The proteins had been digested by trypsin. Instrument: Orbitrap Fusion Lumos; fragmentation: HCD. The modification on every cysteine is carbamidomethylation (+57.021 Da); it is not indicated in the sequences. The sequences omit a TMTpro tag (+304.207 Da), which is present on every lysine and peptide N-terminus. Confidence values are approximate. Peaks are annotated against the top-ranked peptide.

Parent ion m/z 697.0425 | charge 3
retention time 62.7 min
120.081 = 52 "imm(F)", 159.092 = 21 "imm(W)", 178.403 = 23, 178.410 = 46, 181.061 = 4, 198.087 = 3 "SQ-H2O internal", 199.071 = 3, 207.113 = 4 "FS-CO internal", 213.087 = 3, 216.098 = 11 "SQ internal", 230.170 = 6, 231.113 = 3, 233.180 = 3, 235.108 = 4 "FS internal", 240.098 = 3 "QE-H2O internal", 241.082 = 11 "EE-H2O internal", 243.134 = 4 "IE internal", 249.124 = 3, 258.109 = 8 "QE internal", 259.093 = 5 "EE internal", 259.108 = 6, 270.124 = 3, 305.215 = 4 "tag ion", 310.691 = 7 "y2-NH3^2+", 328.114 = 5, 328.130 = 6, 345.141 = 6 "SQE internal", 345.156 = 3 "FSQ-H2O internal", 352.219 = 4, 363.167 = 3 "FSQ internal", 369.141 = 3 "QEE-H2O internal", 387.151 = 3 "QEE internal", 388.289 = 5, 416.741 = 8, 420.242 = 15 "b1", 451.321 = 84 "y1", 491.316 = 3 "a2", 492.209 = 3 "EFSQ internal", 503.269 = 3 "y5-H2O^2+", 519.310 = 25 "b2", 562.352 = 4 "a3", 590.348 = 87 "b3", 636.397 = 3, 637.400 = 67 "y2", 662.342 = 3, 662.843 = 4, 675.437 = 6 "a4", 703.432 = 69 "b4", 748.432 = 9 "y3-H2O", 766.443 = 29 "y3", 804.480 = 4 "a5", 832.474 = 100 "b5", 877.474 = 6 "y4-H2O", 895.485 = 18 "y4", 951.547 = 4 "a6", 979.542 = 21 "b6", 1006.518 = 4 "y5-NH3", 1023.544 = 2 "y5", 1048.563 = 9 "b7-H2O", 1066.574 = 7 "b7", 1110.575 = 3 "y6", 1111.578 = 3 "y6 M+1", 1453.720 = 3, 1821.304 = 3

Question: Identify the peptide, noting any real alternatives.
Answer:
1) DVAIEFSQEEWK - 0.99

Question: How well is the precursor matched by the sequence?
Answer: The calculated m/z equals 697.0414; accordingly, the error equals +1.5 ppm.

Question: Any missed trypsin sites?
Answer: No site was missed.